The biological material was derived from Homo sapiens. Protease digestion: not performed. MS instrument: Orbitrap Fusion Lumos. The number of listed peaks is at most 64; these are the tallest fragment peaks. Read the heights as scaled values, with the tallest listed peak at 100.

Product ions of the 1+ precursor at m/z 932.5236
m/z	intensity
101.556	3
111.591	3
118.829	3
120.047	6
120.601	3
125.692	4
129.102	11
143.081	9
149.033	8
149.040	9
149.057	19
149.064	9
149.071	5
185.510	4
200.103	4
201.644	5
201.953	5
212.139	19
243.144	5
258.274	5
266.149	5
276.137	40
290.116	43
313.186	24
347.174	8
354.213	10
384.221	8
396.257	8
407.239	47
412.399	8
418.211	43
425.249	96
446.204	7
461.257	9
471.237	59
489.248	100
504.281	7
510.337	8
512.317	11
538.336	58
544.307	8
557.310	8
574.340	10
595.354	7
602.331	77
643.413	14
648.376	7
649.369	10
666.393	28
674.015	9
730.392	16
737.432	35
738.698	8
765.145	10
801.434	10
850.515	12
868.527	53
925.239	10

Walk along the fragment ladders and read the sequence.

The precursor m/z of 932.5236 at charge 1+ translates to a neutral mass of 931.516 Da.

b series, read from the N-terminus, beginning at a proton (1.007):
b2 143.081: +142.074 = a gap consistent with A + A
b3 290.116: +147.035 = M(+15.99)
b4 418.211: +128.095 = K
b5 489.248: +71.037 = A
b6 602.331: +113.083 = L/I
b7 730.392: +128.061 = Q
b8 801.434: +71.042 = A
From: last b ion; to: whole peptide (MH+ - H2O); difference: 113.08 = L/I

Putting the steps together: [142.074]M[+15.9949]KALQAL. This is not a full sequence. Each L may be isoleucine.

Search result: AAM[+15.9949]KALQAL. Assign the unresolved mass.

142.074 Da is AA, whose residues add up to 142.074.
Calculated mass 931.516 Da; observed 931.516 Da.

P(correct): 0.99
Peak labels:
643.413 y6
143.081 b2 +AA
290.116 b3 +M[+15.9949]
418.211 b4 +K
489.248 b5 +A
602.331 b6 +L
730.392 b7 +Q
801.434 b8 +A
313.186 y3-H2O
354.213 b4-CH4SO
425.249 b5-CH4SO
471.237 b5-H2O
538.336 b6-CH4SO
666.393 b7-CH4SO
737.432 b8-CH4SO
574.340 a6
868.527 p-CH4SO
347.174 internal AM[+15.9949]K
384.221 internal ALQA